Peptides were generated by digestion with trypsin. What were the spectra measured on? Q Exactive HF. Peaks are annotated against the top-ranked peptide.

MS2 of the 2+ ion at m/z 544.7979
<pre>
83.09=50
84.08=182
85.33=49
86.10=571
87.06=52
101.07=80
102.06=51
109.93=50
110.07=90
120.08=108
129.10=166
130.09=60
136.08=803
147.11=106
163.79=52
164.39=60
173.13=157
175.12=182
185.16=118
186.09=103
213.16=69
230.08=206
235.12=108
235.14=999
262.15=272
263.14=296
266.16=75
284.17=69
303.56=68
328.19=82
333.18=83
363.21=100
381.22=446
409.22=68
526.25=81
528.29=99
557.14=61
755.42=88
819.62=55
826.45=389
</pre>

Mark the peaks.
immonium K-NH3 = 84.08 | immonium L/I = 86.10 | immonium N = 87.06 | immonium H = 110.07 | immonium F = 120.08 | y1-H2O = 129.10 | y1-NH3 = 130.09 | immonium Y = 136.08 | y1 = 147.11 | AN internal = 186.09 | PH internal = 235.12 | a2 = 235.14 | b2 = 263.14 | y2 = 284.17 | y3-H2O = 363.21 | y3 = 381.22 | y4 = 528.29 | y6 = 755.42 | y7 = 826.45

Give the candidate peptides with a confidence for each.
1) YVANIFPHK | 99%

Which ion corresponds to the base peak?
The ion a2 accounts for m/z 235.14: the first 2 residues (YV), charge 1+, minus CO.

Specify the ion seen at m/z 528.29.
The peak at m/z 528.29 is assigned to y4, which represents the last 4 residues (FPHK), charge 1+.